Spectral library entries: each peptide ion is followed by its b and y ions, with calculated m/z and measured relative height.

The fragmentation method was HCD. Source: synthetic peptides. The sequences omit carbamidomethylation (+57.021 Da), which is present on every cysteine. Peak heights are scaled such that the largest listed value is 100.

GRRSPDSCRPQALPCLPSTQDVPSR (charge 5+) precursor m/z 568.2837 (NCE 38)
(494.585 100) "b13+++"
(580.279 91) "b15+++"
(458.272 71) "y4"
(359.204 60) "y3"
(335.175 47) "b6++"
(573.299 43) "y5"
(456.890 31) "b12+++"
(526.935 24) "b14+++"
(701.358 22) "y6"
(986.490 18) "y9"
(175.119 18) "y1"
(741.373 17) "b13++"
(802.405 15) "y7"
(889.437 14) "y8"
(617.974 13) "b16+++"
(493.749 9) "y9++"
(433.211 6) "b11+++"
(262.151 6) "y2"
(684.831 5) "b12++"
(180.106 5) "y3++"
(669.343 4) "b6"
(229.135 3) "b4++"
(926.457 3) "b16++"
(794.383 2) "y21+++"
(536.757 2) "b9++"
(927.461 2) "y24+++"
(185.619 2) "b3++"
(370.231 1) "b3"
(229.640 1) "y4++"
(585.283 1) "b10++"
(789.900 1) "b14++"
(650.325 1) "b17+++"
(401.706 1) "y7++"
(794.046 1) "b21+++"
(351.182 1) "y6++"
(378.691 1) "b7++"
(358.174 1) "b9+++"
(390.525 1) "b10+++"

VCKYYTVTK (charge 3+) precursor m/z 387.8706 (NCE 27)
(531.768 100) "y8++"
(248.160 52) "y2"
(774.403 47) "y6"
(448.277 32) "y4"
(147.113 27) "y1"
(611.340 23) "y5"
(347.229 17) "y3"
(388.201 15) "b3"
(451.753 13) "y7++"
(260.106 9) "b2"
(815.376 7) "b6"
(551.265 7) "b4"
(902.498 3) "y7"
(224.642 1) "y4++"
(174.118 1) "y3++"

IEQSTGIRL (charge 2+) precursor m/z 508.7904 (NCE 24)
(774.447 100) "y7"
(243.134 58) "b2"
(646.388 47) "y6"
(387.727 36) "y7++"
(903.489 21) "y8"
(371.193 18) "b3"
(458.309 18) "y4"
(559.356 16) "y5"
(288.203 12) "y2"
(452.248 11) "y8++"
(443.243 10) "b8++"
(458.225 5) "b4"
(885.479 4) "b8"
(729.378 2) "b7"
(401.287 2) "y3"
(559.272 2) "b5"
(616.294 2) "b6"
(132.102 1) "y1"

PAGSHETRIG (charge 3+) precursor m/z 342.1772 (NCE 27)
(464.236 100) "y9++"
(575.315 65) "y5"
(356.690 61) "y6++"
(446.272 46) "y4"
(428.717 42) "y8++"
(400.206 25) "y7++"
(225.608 10) "b5++"
(712.374 9) "y6"
(290.130 7) "b6++"
(345.224 5) "y3"
(169.097 4) "b2"
(189.123 4) "y2"
(313.151 4) "b4"